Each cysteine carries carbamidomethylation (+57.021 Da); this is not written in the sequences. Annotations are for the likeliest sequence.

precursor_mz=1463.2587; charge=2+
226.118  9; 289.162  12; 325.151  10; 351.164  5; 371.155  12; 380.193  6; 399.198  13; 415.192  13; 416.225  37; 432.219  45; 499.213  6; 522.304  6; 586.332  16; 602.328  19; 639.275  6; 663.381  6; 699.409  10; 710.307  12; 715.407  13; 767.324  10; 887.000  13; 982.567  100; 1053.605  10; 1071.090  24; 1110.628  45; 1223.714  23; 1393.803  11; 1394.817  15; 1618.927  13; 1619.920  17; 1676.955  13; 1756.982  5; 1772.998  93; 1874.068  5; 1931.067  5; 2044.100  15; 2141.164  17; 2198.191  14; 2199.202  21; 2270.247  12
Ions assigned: 432.219 = y4; 602.328 = y6; 715.407 = y7; 982.567 = y10; 1053.605 = y11; 1110.628 = y12; 1223.714 = y13; 1393.803 = y15; 1618.927 = y17; 1772.998 = y19; 887.000 = y19^2+; 1874.068 = y20; 1931.067 = y21; 2044.100 = y22; 2141.164 = y23; 1071.090 = y23^2+; 2198.191 = y24; 499.213 = b6; 415.192 = y4-NH3; 639.275 = b8-H2O; 710.307 = b9-H2O; 767.324 = b10-H2O; 226.118 = int PQ; 325.151 = int GPP(ox)G; 371.155 = int PSGE; 380.193 = int PGPQ; 1394.817 = y15 13C; 1619.920 = y17 13C; 2199.202 = y24 13C
Proposed sequence: GPSGEAGTAGPP(ox)GTPGPQGLLGAPGILGLP(ox)GSR
Certainty: possible, 50%
Other candidates: GPSGEAGTAGPP(ox)GTPGPQGLLGAP(ox)GILGLPGSR, unlikely, 20%
Positional isomers that this scan does not fully resolve.
Observed mass: 2924.503 Da

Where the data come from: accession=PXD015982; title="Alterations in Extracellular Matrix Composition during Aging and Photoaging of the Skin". Derived from Homo sapiens. Cryo-milled skin was extracted step-wise into a cellular fraction (NaCl/CHAPS), a soluble ECM fraction (chaotrope) and an insoluble ECM fraction (CNBr digest). Each fraction was digested by FASP with trypsin and analysed by nanoLC C18 120-min gradient on an LTQ Orbitrap Velos with top-20 CID. Digest: trypsin. Instrument: LTQ Orbitrap Velos.